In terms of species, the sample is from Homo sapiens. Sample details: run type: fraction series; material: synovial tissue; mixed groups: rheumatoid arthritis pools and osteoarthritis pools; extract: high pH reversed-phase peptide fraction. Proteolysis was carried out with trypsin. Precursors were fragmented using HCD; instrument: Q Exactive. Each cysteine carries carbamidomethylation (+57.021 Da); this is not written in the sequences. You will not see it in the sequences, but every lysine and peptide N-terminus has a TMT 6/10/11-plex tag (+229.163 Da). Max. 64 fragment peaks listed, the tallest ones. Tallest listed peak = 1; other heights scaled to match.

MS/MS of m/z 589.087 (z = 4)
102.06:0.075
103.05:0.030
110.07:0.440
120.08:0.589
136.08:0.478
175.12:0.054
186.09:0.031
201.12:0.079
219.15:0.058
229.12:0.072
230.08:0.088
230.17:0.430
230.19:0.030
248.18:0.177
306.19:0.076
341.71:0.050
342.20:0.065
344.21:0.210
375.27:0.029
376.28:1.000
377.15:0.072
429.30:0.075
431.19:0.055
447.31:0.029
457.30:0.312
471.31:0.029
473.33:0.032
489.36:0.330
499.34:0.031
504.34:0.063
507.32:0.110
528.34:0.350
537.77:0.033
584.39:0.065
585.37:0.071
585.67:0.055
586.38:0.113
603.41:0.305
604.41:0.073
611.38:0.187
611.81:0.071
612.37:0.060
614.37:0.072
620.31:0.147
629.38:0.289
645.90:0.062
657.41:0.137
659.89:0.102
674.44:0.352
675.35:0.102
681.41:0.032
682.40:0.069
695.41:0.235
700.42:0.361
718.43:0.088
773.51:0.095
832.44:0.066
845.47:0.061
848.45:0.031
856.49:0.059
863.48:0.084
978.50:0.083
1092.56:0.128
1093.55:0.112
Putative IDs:
* NLATAYDNFVELVANLK - almost certain, 99%
Chemical formula: C102[13C]8H175N23[15N]2O31 | Bonds covered: 13 of 16 | Source protein: Programmed cell death 6-interacting protein (PDCD6IP, Q8WUM4) | Species: Homo sapiens | Observed mass: 2352.319 Da | Residues the ladder does not order: F9-L12
What each peak is: immonium E (102.06), immonium F (120.08), immonium Y (136.08), int(AN) (186.09), int(VE-CO) (201.12), int(VE) (229.12), int(DN) (230.08), whole tag (230.17), int(VEL) (342.20), b1 (344.21), y1 (376.28), int(DNF) (377.15), a2 (429.30), b2 (457.30), y2 (489.36), b3 (528.34), y3-NH3 (586.38), y3 (603.41), b4-H2O (611.38), b4 (629.38), y4-NH3 (657.41), y4 (674.44), b5-H2O (682.40), b5 (700.42), y5 (773.51), b6-H2O (845.47), b6 (863.48), b7 (978.50), b8 (1092.56)